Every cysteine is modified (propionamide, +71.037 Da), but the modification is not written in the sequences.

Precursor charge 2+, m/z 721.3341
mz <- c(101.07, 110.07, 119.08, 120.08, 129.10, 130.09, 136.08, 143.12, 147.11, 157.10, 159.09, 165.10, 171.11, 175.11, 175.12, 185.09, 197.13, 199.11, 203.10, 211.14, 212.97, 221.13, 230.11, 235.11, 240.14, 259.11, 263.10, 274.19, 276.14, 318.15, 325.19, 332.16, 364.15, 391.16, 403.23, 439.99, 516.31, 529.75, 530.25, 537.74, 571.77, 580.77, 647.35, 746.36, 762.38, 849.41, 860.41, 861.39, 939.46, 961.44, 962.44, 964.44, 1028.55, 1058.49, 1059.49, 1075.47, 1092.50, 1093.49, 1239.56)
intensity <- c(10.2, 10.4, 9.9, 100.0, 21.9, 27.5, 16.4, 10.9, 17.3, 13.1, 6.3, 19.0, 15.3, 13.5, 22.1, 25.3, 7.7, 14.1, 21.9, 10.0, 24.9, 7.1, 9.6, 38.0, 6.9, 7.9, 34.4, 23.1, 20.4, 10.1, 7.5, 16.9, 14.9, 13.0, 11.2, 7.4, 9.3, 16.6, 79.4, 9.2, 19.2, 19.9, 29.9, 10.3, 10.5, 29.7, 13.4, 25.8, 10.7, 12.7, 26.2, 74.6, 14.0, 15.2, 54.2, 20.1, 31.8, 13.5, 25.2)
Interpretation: TTFQDSDMLEVR
Confidence in the match: 0.99
Modifications: none | Molecular formula: C60H96N16O23S | Intensity explained: 41% | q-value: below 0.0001 | Observed mass: 1440.654 Da | Stretches of unproven order: none
Identified fragments: 101.07 immonium Q; 120.08 immonium F; 175.11 a2; 175.12 y1; 185.09 b2-H2O; 203.10 b2; 274.19 y2; 332.16 b3-H2O; 391.16 internal FQD; 403.23 y3; 516.31 y4; 537.74 y9-H2O++; 647.35 y5; 762.38 y6; 849.41 y7; 964.44 y8; 1075.47 y9-NH3; 1092.50 y9; 1239.56 y10

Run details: The specimen is from Bos taurus. Sample details: strain: German Holstein; material: kidney cortex and medulla; medium: total mixed ration, 15% crude protein. Digestion enzyme: trypsin. These spectra were measured on Q Exactive HF.